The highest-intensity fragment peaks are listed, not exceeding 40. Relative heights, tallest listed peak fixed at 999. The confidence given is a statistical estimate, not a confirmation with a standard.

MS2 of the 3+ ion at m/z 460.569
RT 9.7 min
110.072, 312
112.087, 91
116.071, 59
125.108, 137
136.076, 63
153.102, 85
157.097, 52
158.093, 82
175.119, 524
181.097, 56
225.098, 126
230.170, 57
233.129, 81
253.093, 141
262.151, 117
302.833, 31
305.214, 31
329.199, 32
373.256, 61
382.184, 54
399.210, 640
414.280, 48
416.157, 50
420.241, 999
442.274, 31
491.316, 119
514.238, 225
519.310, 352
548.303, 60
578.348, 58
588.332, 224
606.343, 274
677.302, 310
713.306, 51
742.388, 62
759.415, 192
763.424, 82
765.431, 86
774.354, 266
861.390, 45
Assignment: [+304.2071]-DVSPYDHSR, 0.99
Modified residues: a TMTpro tag on the N-terminus
Molecular formula: C53[13C]7H91N15[15N]2O20
Monoisotopic mass: 1378.6802 Da
Bonds covered: 8 of 8
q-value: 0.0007
From protein: Tyrosine-protein phosphatase non-receptor type 2 (Ptpn2, Q06180)
Residues: 50-58
Species: Mus musculus
Order not shown by the fragments: none
Marked peaks:
b1: 420.241
y3: 399.210
y1: 175.119
b2: 519.310
immonium H: 110.072
y5: 677.302
b3: 606.343
y6: 774.354
y4: 514.238
b3-H2O: 588.332
int. DH: 253.093
int. HS: 225.098
a2: 491.316
y2: 262.151
immonium R-NH3: 112.087
y1-NH3: 158.093
immonium Y: 136.076
a3: 578.348
y3-NH3: 382.184
int. YDH: 416.157
y7: 861.390
cleaved tag: 305.214

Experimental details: The sample under study is from Mus musculus. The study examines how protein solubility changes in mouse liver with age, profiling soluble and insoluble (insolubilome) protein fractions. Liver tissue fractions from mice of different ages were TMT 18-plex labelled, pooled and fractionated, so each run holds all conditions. Sample conditions: run type: fraction series; material: liver; fraction: 15. The peptides come from proteins digested with trypsin. Instrument used: Orbitrap Exploris 480. Fragmentation used: HCD.